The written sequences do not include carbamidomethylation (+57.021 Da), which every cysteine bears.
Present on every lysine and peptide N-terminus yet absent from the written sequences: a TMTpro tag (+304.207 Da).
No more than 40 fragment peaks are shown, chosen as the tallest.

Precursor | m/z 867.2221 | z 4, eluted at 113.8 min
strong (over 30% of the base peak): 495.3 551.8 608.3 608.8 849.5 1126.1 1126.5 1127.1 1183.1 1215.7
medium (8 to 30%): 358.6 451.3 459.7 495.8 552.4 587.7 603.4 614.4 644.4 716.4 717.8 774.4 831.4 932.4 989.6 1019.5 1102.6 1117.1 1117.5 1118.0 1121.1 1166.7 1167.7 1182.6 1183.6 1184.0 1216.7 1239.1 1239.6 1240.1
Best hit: GALGLSDAILPVYLEEISSTLSGTCYK (highly likely)
Modifications: only the fixed ones
Molecular formula: C143[13C]14H255N31[15N]4O49S
Neutral mass: 3464.859 Da
Fragment annotation: 451.3: y1; 614.4: y2; 774.4: y3; 932.4: y5; 1019.5: y6; 1126.5: y17²⁺; 1183.1: y18²⁺; 1239.6: y19²⁺; 603.4: b4; 716.4: b5; 459.7: b7²⁺; 989.6: b8; 495.3: b8²⁺; 1102.6: b9; 551.8: b9²⁺; 1215.7: b10; 1117.1: b19²⁺ or y17-H2O²⁺; 1216.7: b10 M+1

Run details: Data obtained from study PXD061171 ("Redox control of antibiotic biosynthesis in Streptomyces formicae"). The origin of the sample is Streptomyces formicae. Experimental condition: material: whole-cell biomass; medium: SFM agar; time: 5 days growth. The protease here was trypsin. Peptides were fragmented with CID and the spectra were recorded on Orbitrap Eclipse. Fragments were measured at unit resolution, so match them within 0.5 m/z.